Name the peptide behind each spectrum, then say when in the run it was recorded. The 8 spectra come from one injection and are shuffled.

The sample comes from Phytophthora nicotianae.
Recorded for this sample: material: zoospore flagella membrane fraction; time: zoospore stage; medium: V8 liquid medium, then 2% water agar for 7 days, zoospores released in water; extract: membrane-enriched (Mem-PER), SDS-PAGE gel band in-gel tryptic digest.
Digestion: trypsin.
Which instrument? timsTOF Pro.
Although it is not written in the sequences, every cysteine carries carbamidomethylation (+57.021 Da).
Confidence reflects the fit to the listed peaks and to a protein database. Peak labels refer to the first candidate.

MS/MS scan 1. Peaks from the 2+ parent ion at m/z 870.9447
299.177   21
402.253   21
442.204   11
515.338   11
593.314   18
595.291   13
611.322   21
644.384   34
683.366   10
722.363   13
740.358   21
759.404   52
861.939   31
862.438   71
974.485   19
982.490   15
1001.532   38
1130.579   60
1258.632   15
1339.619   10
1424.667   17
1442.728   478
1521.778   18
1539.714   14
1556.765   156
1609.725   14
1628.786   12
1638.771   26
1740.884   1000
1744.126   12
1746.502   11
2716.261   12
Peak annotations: 402.253 -> y3, 515.338 -> y4, 644.384 -> y5, 759.404 -> y6, 1001.532 -> y8, 1130.579 -> y9, 1258.632 -> y10, 1442.728 -> y12, 1556.765 -> y13, 299.177 -> b3, 611.322 -> b6, 740.358 -> b7, 982.490 -> b9, 1339.619 -> b12, 1539.714 -> y13-17, 593.314 -> b6-18, 722.363 -> b7-18, 861.939 -> prec-18^2+, 862.438 -> prec-17^2+, 1740.884 -> prec
Putative IDs:
1. LANPSQEELDELVQR (high, 99%)
tR = 29.9 min

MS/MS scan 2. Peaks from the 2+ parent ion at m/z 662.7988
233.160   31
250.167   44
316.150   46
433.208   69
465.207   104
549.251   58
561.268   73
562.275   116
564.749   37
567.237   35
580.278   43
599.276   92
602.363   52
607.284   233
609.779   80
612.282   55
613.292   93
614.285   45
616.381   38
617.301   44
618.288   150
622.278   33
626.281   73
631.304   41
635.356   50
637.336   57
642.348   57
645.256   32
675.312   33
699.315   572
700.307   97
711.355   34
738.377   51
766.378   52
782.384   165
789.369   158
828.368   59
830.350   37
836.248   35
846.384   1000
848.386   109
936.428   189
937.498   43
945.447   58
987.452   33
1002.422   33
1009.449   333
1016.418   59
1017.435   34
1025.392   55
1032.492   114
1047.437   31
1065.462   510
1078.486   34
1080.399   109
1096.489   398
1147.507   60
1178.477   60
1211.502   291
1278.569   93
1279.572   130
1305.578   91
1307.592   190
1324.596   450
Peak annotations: 465.207 -> y4, 612.282 -> y5, 699.315 -> y6, 846.384 -> y7, 1009.449 -> y8, 1096.489 -> y9, 1211.502 -> y10, 316.150 -> b3, 626.281 -> b5, 1178.477 -> b10, 782.384 -> y7-64, 828.368 -> y7-18, 945.447 -> y8-64, 1147.507 -> y10-64, 1324.596 -> prec
Putative IDs:
1. LDSYFSFM[+15.9949]GNK (high, 99%)
tR = 27.8 min

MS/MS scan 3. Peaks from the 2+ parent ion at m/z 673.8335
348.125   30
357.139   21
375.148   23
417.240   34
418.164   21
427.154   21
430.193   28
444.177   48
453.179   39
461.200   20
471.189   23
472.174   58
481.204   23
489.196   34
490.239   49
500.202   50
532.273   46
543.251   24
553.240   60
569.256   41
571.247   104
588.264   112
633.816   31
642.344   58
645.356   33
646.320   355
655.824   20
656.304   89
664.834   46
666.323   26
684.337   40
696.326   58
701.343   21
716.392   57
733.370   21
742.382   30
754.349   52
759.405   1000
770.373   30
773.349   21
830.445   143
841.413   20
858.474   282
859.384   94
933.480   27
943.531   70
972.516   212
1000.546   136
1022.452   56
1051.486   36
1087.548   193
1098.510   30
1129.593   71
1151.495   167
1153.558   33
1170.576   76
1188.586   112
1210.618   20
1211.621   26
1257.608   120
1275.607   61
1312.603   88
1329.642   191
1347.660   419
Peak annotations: 417.240 -> y3, 532.273 -> y4, 646.320 -> y5, 759.405 -> y6, 858.474 -> y7, 972.516 -> y8, 1087.548 -> y9, 1188.586 -> y10, 1275.607 -> y11, 375.148 -> b4, 489.196 -> b5, 588.264 -> b6, 701.343 -> b7, 742.382 -> y6-17, 1170.576 -> y10-18, 1257.608 -> y11-18, 357.139 -> b4-18, 471.189 -> b5-18, 472.174 -> b5-17, 571.247 -> b6-17, 461.200 -> a5, 664.834 -> prec-18^2+, 430.193 -> TDNV internal
Putative IDs:
1. ASTDNVLNDIER (high, 99%)
tR = 24.7 min

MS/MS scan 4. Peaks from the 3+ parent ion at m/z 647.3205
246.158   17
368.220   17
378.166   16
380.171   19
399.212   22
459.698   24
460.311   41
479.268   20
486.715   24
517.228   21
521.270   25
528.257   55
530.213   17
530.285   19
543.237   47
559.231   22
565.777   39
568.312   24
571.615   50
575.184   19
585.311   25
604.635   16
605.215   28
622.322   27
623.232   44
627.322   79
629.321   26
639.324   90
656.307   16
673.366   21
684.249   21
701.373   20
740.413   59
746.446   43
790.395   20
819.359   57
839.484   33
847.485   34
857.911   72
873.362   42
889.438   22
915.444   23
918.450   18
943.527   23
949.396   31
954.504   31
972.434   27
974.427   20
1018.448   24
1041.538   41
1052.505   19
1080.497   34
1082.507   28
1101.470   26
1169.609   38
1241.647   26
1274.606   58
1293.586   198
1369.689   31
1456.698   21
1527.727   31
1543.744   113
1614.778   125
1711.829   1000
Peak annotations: 399.212 -> y3, 528.257 -> y4, 627.322 -> y5, 740.413 -> y6, 839.484 -> y7, 954.504 -> y8, 1041.538 -> y9, 521.270 -> y9^2+, 1169.609 -> y11, 585.311 -> y11^2+, 1369.689 -> y13, 1456.698 -> y14, 1543.744 -> y15, 1614.778 -> y16, 1711.829 -> y17, 1101.470 -> b12
Putative IDs:
1. EVPASSEAGASDVLVEHSR (high, 99%)
tR = 17.7 min

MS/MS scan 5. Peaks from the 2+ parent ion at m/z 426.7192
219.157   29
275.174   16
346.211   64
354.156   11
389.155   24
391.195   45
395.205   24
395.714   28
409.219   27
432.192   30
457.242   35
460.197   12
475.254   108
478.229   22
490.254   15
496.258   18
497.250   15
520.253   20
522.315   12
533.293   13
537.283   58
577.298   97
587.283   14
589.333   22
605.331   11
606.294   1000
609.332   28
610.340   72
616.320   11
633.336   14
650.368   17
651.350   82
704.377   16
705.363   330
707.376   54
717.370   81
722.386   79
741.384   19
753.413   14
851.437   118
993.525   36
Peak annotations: 275.174 -> y3, 346.211 -> y4, 475.254 -> y5, 606.294 -> y6, 705.363 -> y7, 457.242 -> y5-18
Putative IDs:
1. FVMEAGAK (high, 99%)
tR = 12.1 min

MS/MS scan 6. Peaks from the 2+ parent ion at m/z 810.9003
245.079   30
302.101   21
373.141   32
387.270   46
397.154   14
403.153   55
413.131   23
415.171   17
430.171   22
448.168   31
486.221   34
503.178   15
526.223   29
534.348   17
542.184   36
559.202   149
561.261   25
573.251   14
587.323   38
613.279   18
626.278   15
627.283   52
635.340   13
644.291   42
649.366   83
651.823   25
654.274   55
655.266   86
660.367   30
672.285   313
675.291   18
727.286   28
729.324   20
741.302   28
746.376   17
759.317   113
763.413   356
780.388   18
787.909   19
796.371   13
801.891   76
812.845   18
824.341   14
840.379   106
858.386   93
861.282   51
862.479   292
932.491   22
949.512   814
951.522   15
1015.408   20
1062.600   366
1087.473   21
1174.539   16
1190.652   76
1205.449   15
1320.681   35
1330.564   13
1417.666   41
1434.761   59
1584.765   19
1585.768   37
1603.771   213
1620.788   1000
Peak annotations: 387.270 -> y3, 534.348 -> y4, 649.366 -> y5, 763.413 -> y6, 862.479 -> y7, 949.512 -> y8, 1062.600 -> y9, 1190.652 -> y10, 302.101 -> b3, 559.202 -> b5, 672.285 -> b6, 759.317 -> b7, 858.386 -> b8, 1087.473 -> b10, 746.376 -> y6-17, 932.491 -> y8-17, 587.323 -> y10-17^2+, 413.131 -> b4-18, 654.274 -> b6-18, 655.266 -> b6-17, 741.302 -> b7-18, 840.379 -> b8-18, 1330.564 -> b12-17, 644.291 -> a6, 801.891 -> prec-18^2+, 1620.788 -> prec, 245.079 -> ED internal, 486.221 -> DEQL internal
Putative IDs:
1. GEDEQLSVNDFIVR (high, 99%)
tR = 32.4 min

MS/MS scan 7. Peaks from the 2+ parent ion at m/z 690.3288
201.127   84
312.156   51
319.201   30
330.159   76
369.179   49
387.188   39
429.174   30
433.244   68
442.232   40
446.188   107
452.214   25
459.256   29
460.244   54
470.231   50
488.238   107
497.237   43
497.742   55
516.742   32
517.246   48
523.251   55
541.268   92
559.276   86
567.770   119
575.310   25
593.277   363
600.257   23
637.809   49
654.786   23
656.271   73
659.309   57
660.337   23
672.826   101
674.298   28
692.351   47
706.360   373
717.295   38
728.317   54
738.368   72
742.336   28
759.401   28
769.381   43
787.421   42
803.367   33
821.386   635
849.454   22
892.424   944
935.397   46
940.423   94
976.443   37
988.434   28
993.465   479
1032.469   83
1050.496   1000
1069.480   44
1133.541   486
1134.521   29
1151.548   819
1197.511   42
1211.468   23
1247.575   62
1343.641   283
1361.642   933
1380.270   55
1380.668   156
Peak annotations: 319.201 -> y3, 433.244 -> y4, 593.277 -> y5, 706.360 -> y6, 821.386 -> y7, 892.424 -> y8, 993.465 -> y9, 497.237 -> y9^2+, 1050.496 -> y10, 1151.548 -> y11, 387.188 -> b4, 488.238 -> b5, 559.276 -> b6, 674.298 -> b7, 803.367 -> y7-18, 976.443 -> y9-17, 1032.469 -> y10-18, 516.742 -> y10-18^2+, 517.246 -> y10-17^2+, 1133.541 -> y11-18, 1134.521 -> y11-17, 567.770 -> y11-17^2+, 312.156 -> b3-18, 369.179 -> b4-18, 470.231 -> b5-18, 541.268 -> b6-18, 769.381 -> b8-18, 201.127 -> a2, 460.244 -> a5
Putative IDs:
1. DLTGTADICNTAK (high, 99%)
tR = 18.0 min

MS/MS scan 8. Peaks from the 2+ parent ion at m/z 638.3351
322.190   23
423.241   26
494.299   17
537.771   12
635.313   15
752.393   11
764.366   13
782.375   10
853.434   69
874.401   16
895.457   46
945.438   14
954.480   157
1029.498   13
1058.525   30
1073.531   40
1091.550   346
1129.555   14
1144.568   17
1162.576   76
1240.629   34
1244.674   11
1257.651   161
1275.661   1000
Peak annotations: 494.299 -> y4, 752.393 -> y6, 853.434 -> y7, 954.480 -> y8, 1091.550 -> y9, 1162.576 -> y10, 322.190 -> b3, 423.241 -> b4, 782.375 -> b7, 895.457 -> b8, 1058.525 -> b9, 1129.555 -> b10, 1073.531 -> y9-18, 537.771 -> y9-17^2+, 1144.568 -> y10-18, 635.313 -> b6-18, 764.366 -> b7-18, 1275.661 -> prec
Putative IDs:
1. LAHTTEELYAK (high, 99%)
tR = 9.5 min